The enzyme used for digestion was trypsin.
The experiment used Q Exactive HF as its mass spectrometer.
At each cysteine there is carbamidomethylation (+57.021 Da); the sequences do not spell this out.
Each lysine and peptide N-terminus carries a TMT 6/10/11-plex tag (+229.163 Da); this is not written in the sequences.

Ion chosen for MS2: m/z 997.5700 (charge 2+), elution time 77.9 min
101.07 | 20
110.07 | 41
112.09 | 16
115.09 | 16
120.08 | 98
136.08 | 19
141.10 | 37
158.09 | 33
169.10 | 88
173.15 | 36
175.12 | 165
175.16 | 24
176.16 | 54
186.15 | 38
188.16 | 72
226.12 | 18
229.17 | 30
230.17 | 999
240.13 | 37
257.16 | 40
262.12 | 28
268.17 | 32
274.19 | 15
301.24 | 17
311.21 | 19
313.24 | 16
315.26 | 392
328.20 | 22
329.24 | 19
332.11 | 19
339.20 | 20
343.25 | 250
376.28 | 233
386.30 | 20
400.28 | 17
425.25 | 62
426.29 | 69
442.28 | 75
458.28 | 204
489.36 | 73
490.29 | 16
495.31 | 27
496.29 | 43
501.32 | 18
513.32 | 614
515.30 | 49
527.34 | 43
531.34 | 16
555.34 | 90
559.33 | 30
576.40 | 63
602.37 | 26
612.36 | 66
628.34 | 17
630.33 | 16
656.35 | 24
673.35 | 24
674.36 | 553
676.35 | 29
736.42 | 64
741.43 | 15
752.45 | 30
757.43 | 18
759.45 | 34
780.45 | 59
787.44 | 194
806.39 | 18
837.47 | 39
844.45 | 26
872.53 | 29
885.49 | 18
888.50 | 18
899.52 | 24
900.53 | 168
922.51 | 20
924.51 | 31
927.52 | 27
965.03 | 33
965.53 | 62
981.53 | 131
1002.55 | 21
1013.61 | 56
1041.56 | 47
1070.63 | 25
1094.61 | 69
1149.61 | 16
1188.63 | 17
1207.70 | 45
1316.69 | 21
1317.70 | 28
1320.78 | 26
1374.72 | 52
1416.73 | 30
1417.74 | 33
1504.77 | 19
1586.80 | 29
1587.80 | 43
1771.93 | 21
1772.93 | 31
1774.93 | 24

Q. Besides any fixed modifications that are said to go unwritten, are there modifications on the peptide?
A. Negative.

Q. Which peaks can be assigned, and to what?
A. 376.28 (y1) | 489.36 (y2) | 576.40 (y3) | 736.42 (y4) | 837.47 (y5) | 924.51 (y6) | 981.53 (y7) | 1094.61 (y8) | 1207.70 (y9) | 1320.78 (y10) | 343.25 (b1) | 458.28 (b2) | 559.33 (b3) | 674.36 (b4) | 787.44 (b5) | 900.53 (b6) | 1013.61 (b7) | 1070.63 (b8) | 656.35 (b4-H2O) | 315.26 (a1) | 531.34 (a3) | 759.45 (a5) | 872.53 (a6) | 332.11 (int(DTD)) | 230.17 (intact tag)

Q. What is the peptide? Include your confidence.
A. LDTDILLGSTCSLK [confident, 99%]